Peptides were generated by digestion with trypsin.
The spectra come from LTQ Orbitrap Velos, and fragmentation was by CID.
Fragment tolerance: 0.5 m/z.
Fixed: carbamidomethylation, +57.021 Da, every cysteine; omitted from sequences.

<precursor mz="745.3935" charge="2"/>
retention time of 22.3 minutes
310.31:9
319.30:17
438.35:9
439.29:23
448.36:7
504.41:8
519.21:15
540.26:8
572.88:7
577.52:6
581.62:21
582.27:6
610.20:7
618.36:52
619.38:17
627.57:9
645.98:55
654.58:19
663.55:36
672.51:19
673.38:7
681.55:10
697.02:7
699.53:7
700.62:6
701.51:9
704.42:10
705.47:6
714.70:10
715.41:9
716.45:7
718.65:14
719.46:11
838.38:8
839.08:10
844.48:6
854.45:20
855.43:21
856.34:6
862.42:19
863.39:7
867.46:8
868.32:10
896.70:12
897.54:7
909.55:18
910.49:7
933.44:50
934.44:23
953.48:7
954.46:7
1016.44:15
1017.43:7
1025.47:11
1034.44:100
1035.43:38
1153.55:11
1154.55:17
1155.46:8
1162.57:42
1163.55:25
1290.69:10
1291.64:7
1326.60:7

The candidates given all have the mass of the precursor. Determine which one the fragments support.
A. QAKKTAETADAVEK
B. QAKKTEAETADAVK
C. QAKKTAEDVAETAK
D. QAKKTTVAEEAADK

C

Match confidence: 99%
Labelled peaks: [(310.31, "b3-H2O"), (319.30, "y3"), (438.35, "b4-H2O"), (439.29, "b4-NH3"), (448.36, "y4"), (519.21, "y5"), (540.26, "b5-NH3"), (572.88, "y11-H2O^2+"), (610.20, "b6-H2O"), (618.36, "y6"), (619.38, "y6 iso1"), (645.98, "y12^2+"), (672.51, "b13^2+ or y13-H2O^2+"), (681.55, "y13^2+"), (715.41, "y7-H2O"), (854.45, "b8-H2O"), (855.43, "b8-NH3"), (856.34, "b8-NH3 iso1"), (862.42, "y8"), (863.39, "y8 iso1"), (933.44, "y9"), (934.44, "y9 iso1"), (953.48, "b9-H2O"), (954.46, "b9-NH3"), (1016.44, "y10-H2O"), (1025.47, "b10-NH3"), (1034.44, "y10"), (1035.43, "y10 iso1"), (1153.55, "b11-H2O"), (1154.55, "b11-NH3"), (1155.46, "b11-NH3 iso1"), (1162.57, "y11"), (1163.55, "y11 iso1"), (1290.69, "y12"), (1291.64, "y12 iso1"), (1326.60, "b13-NH3")]